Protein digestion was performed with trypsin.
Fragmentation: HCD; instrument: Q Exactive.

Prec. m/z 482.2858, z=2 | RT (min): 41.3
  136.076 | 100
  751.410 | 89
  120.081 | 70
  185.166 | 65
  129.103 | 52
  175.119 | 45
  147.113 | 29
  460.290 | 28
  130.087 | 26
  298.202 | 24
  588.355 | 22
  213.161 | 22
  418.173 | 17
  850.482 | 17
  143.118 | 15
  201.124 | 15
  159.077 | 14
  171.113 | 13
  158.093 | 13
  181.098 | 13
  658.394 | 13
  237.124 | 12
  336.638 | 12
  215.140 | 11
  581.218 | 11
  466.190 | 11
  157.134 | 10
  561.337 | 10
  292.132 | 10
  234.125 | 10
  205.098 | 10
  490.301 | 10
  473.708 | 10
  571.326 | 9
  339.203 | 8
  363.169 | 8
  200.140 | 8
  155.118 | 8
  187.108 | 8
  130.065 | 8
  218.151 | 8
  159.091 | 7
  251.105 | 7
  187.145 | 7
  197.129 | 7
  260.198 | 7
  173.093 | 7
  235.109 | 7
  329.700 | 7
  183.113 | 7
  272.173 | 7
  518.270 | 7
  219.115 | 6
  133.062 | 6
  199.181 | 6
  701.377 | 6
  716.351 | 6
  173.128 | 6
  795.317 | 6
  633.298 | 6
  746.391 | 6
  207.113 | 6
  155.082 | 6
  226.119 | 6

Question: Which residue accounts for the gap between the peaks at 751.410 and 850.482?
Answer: Gap of 99.072 observed, consistent with residue mass 99.068 for valine (V).

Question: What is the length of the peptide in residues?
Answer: Number of residues: 8.

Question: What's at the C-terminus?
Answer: Arginine (R)

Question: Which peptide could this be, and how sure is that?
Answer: IVYQALTR (prob. 98%)

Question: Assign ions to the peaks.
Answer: Y immonium = 136.076, y1-NH3+ = 158.093, y1+ = 175.119, a2+ = 185.166, b2+ = 213.161, internal YQA = 363.169, y4+ = 460.290, y5-NH3+ = 571.326, y5+ = 588.355, y6+ = 751.410, y7+ = 850.482

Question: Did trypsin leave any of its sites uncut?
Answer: No, none.

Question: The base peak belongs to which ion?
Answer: The ion Y immonium gives the peak at m/z 136.076; it corresponds to the immonium ion of tyrosine.